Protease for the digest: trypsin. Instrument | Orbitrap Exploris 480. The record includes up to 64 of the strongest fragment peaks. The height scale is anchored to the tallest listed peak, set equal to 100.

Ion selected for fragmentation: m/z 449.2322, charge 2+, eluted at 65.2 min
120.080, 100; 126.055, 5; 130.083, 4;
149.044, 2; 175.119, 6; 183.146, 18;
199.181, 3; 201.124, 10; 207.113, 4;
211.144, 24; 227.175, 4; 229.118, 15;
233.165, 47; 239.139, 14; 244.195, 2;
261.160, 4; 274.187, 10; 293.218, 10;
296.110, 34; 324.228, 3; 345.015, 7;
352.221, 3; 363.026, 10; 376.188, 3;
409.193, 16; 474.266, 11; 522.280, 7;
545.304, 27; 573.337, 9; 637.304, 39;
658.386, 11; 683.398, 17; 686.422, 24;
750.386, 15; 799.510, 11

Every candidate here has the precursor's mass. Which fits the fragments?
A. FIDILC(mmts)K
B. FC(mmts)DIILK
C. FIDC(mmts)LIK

A fits best. Matched b and y ion counts: 7 for A, 1 for B and 5 for C.

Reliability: 99%
What each peak is: 120.080 (immonium F) | 199.181 (internal IL-CO) | 201.124 (internal ID-CO) | 227.175 (internal IL) | 229.118 (internal ID) | 233.165 (a2) | 261.160 (b2) | 296.110 (y2) | 376.188 (b3) | 409.193 (y3) | 522.280 (y4) | 637.304 (y5) | 750.386 (y6)